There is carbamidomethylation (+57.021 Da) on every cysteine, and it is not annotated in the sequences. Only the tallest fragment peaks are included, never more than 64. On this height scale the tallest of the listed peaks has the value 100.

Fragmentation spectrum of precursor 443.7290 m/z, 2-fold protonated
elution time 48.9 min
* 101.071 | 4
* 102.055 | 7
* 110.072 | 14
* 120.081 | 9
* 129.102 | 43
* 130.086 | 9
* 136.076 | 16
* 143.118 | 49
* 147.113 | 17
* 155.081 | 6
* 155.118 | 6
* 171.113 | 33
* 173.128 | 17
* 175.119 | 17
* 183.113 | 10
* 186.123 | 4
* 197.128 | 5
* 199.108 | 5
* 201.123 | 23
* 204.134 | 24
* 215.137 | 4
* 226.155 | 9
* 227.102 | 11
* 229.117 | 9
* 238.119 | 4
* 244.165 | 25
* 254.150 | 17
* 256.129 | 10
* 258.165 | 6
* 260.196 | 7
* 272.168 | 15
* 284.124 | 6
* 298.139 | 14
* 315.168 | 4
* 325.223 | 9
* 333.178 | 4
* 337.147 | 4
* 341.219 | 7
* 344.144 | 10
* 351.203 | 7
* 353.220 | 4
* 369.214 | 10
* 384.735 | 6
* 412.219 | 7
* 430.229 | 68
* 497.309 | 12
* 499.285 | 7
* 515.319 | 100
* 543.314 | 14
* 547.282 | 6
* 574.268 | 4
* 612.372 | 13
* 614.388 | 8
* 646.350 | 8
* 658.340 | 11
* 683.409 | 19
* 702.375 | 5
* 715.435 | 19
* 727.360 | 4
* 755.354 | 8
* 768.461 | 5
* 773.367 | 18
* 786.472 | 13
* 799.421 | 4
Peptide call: LS[+27.9949]DIPEGK
Confidence in the match: more likely than not
Competing matches: [+27.9949]-LSDIPEGK (less likely)
Source protein: Cytochrome b-c1 complex subunit Rieske, mitochondrial (Uqcrfs1, Q9CR68) | Protein's organism: Mus musculus | Observed mass: 885.443 Da
Assigned peaks (top candidate): 430.229: y4 | 129.102: y1-H2O | 204.134: y2 | 201.123: a2 | 773.367: y7 | 147.113: y1 | 543.314: y5 | 658.340: y6 | 344.144: b3 | 229.117: b2 | 130.086: y1-NH3 | 755.354: y7-H2O | 102.055: immonium E | 412.219: y4-H2O | 284.124: internal PEG | 315.168: y3-H2O | 333.178: y3 | 186.123: y2-H2O

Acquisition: Sample source (organism): Mus musculus. Experimental condition: genotype: wild type; material: skeletal muscle; extract: integral membrane fraction (carbonate-extracted); time: adult. Digestion protease: trypsin.